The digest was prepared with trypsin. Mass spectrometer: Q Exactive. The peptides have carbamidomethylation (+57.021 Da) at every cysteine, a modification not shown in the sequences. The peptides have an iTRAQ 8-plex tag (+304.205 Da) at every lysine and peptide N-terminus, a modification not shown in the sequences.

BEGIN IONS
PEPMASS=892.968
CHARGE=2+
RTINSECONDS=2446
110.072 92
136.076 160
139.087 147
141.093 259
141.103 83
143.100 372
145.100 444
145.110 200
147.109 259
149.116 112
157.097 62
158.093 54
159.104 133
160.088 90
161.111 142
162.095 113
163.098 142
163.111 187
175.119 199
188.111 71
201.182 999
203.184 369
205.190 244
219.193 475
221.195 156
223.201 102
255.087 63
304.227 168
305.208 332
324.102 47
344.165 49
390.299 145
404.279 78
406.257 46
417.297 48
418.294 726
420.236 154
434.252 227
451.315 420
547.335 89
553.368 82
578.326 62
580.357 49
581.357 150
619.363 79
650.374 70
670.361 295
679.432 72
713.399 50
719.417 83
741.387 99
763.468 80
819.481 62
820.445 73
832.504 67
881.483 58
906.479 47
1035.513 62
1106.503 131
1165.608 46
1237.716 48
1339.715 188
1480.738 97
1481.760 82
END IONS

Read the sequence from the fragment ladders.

The precursor's neutral mass is 1783.921 Da, given m/z 892.968 and charge 2+.

Starting from water plus a proton (19.018), the y series reads from the C-terminus:
y1 451.315: +432.297 = K(+304.21)
y2 580.357: +129.042 = E
y? 881.483: +301.126 = a gap consistent with D + W
How far from the last y ion to MH+? 903.45 = an unassigned stretch

For the b series, read from the N-terminus and start from a proton (1.007):
b1 418.294: +417.287 = L/I with the terminal +304.21
b2 581.357: +163.063 = Y
b3 741.387: +160.030 = C(+57.02)
b? 1106.503: +365.116 = an unassigned stretch
Subtracting water and the last b ion from MH+: 660.42 = an unassigned stretch

Between the cleavages of b 741.387 and y 881.483, by the precursor mass: 163.07 = Y
Between the cleavages of b 1106.503 and y 881.483, by the precursor mass: 202.05 = a gap consistent with D + S
Between the cleavages of b 1106.503 and y 580.357, by the precursor mass: 99.08 = V

Partial sequence: LYCY[202.05 Da]VEK. Any L could be I.

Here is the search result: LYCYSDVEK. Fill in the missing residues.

202.05 Da is SD, whose residues add up to 202.059.
Calculated mass 1783.928 Da; observed 1783.921 Da.

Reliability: near certain
Annotated peaks:
136.076: immonium Y
305.208: tag ion
390.299: a(1)+
418.294: b(1)+
451.315: y(1)+
580.357: y(2)+
581.357: b(2)+
741.387: b(3)+
881.483: y(5)+
1106.503: b(6)+